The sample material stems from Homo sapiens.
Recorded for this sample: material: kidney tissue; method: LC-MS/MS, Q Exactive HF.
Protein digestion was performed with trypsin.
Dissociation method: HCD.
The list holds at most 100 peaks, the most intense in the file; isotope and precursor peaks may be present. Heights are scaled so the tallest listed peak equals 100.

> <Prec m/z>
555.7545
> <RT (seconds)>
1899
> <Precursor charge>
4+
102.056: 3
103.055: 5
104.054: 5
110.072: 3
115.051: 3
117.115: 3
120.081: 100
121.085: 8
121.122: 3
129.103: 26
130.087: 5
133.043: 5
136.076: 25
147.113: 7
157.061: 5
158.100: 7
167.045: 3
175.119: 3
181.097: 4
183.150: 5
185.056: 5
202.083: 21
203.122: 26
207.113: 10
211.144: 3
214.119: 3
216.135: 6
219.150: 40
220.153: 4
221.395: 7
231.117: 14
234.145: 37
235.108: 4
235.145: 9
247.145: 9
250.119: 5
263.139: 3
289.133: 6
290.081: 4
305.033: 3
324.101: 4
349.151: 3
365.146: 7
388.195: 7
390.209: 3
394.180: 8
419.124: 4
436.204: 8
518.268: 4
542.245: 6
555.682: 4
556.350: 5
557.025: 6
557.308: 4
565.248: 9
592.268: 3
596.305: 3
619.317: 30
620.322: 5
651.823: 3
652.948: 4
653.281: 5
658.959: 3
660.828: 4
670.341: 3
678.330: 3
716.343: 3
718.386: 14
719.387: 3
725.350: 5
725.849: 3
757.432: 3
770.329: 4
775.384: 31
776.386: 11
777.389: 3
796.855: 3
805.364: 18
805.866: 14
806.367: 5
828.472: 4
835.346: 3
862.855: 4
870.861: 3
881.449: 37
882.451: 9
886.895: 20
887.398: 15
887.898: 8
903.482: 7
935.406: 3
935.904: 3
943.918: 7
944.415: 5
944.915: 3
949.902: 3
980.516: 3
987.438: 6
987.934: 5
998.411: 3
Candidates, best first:
1) VFSNYC[+57.0215]EEC[+57.0215]KKPIESDSK - 0.99
Formula: C94H146N24O34S2 | Share of listed intensity explained: 66% | Cleavages seen: 14 of 17 | Protein match: Four and a half LIM domains protein 5 (FHL5, Q5TD97) | Protein positions: 36-53 | Taxon: Homo sapiens
Fragment matches: 102.056 is imm E; 120.081 is imm F; 121.085 is imm F M+1; 129.103 is y1-18; 130.087 is y1-17; 133.043 is imm C(cam); 136.076 is imm Y; 147.113 is y1; 183.150 is int PI-28; 202.083 is int SN; 207.113 is int FS-28; 211.144 is int PI; 216.135 is y2-18; 219.150 is a2; 220.153 is a2 M+1; 234.145 is y2; 235.108 is int FS; 247.145 is b2; 289.133 is int C[+57.0215]K; 290.081 is int C[+57.0215]E; 324.101 is int YC[+57.0215]; 349.151 is int FSN; 365.146 is int SNY; 388.195 is y7^2+; 419.124 is int C[+57.0215]EE; 436.204 is y4; 542.245 is int PIESD; 565.248 is y5; 596.305 is y10^2+; 651.823 is y11-18^2+; 660.828 is y11^2+; 678.330 is y6; 716.343 is y12-18^2+; 725.350 is y12^2+; 725.849 is y12^2+ M+1; 775.384 is y7; 776.386 is y7 M+1; 777.389 is y7 M+2; 796.855 is y13-17^2+; 805.364 is y13^2+; 805.866 is y13^2+ M+1; 806.367 is y13^2+ M+2; 886.895 is y14^2+; 887.398 is y14^2+ M+1; 887.898 is y14^2+ M+2; 903.482 is y8; 935.406 is y15-17^2+; 935.904 is y15-17^2+ M+1; 943.918 is y15^2+; 944.415 is y15^2+ M+1; 944.915 is y15^2+ M+2; 987.438 is y16^2+; 987.934 is y16^2+ M+1